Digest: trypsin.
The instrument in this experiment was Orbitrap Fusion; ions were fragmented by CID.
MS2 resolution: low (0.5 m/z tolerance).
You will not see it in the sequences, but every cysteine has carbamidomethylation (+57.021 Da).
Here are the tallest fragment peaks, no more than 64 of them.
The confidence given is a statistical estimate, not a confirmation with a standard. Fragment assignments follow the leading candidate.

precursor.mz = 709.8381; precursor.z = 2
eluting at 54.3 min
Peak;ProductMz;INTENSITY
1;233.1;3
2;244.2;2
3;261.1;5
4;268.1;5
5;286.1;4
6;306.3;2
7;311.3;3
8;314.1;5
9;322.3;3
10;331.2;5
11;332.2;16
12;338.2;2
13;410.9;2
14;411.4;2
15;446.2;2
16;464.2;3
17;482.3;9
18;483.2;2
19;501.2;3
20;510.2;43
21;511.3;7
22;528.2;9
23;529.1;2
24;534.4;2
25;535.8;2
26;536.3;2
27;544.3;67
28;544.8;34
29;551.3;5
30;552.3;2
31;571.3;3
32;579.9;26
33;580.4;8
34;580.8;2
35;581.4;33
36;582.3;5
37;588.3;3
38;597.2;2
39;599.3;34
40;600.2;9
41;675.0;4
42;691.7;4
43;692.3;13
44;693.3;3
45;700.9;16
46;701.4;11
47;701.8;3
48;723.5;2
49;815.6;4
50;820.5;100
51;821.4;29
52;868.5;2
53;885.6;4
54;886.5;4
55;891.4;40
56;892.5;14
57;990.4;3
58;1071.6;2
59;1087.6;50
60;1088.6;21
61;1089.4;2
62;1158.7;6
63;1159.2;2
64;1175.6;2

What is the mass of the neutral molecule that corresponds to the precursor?
With 1.00728 as the proton mass, (m/z − 1.00728) × 2 = 1417.662 Da.

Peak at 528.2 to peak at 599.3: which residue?
The observed gap, 71.1, agrees with the residue mass of alanine (A), 71.0.

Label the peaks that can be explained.
464.2 → y4
551.3 → y5
723.5 → y7
820.5 → y8
891.4 → y9
1087.6 → y11
544.3 → y11²⁺
1158.7 → y12
579.9 → y12²⁺
261.1 → b2
332.2 → b3
528.2 → b5
599.3 → b6
868.5 → b9
314.1 → b3-H2O
510.2 → b5-H2O
581.4 → b6-H2O
233.1 → a2
571.3 → a6
700.9 → precursor-H2O²⁺
529.1 → b5 13C
600.2 → b6 13C
821.4 → y8 13C
892.5 → y9 13C
1088.6 → y11 13C

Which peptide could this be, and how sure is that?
{"EMAPVAPTASSAMR": "confident"}

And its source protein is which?
enoyl-[acyl-carrier-protein] reductase (AB1Y20_004257, A0AB34J974), residues 556 to 569.